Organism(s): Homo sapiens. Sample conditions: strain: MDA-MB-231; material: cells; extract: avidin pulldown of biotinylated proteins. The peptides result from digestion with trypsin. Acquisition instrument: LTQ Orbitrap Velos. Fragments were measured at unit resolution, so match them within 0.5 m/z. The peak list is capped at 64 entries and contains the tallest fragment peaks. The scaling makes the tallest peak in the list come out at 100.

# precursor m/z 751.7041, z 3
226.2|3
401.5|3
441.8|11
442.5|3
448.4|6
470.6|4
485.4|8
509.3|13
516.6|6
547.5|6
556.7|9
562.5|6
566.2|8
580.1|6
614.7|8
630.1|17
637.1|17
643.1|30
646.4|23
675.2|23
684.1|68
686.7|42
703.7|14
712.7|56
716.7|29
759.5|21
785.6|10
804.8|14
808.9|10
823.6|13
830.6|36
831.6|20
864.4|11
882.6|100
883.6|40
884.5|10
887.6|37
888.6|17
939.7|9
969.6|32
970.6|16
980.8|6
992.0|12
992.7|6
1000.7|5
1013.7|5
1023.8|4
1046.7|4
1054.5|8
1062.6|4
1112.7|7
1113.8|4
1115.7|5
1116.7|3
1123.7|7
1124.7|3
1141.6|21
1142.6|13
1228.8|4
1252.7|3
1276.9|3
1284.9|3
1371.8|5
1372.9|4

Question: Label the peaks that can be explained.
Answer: 509.3: y5; 785.6: y7 +FE; 882.6: y8 +P; 441.8: y8²⁺; 969.6: y9 +S; 485.4: y9²⁺; 1141.6: y10 +D[+57.0215]; 684.1: y12²⁺ +PQ; 712.7: y13²⁺ +G; 804.8: y15²⁺ +IA; 448.4: b3 +YFH; 547.5: b4 +V; 646.4: b5 +V; 759.5: b6 +I; 830.6: b7 +A; 887.6: b8 +G; 1112.7: b10 +PQ; 556.7: b10²⁺; 643.1: b11²⁺ +D[+57.0215]; 1371.8: b12 +S; 686.7: b12²⁺; 808.9: b14²⁺ +PF; 980.8: b18²⁺; 1123.7: y10-H2O; 562.5: y10-H2O²⁺; 1252.7: y11-NH3; 831.6: b7 M+1; 883.6: y8 M+1; 888.6: b8 M+1; 970.6: y9 M+1; 1113.8: b10 M+1; 1124.7: y10-H2O M+1; 1142.6: y10 M+1; 1372.9: b12 M+1

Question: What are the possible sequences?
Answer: YFHVVIAGPQD[+57.0215]SPFEGGTFK 0.90

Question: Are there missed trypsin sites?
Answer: No.